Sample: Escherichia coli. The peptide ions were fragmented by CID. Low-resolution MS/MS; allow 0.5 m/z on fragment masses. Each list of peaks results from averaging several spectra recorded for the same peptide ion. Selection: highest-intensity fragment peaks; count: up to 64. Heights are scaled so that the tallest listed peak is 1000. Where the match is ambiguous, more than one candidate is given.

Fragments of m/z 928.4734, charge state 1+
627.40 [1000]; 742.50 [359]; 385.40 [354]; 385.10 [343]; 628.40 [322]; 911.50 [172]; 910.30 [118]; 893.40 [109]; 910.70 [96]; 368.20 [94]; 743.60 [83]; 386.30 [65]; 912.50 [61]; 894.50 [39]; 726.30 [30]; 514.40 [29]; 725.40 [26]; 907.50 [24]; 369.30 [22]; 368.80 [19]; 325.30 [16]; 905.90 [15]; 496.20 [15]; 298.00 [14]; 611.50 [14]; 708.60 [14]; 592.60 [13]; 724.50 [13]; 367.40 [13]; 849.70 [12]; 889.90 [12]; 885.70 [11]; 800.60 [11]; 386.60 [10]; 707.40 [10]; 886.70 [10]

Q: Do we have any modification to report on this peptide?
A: No, none.

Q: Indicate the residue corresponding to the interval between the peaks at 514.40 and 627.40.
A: The observed gap, 113.00, agrees with the residue mass of leucine or isoleucine (L/I), 113.08.

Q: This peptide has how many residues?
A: Length: 8 residues.

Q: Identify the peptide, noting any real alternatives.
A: GEDIEPLR, 99%

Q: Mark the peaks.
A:
y3	385.40
y4	514.40
y5	627.40
y6	742.50
y3-NH3	368.20
prec-H2O	910.70
prec-NH3	911.50
y3 M+1	386.30
y5 M+1	628.40
y6 M+1	743.60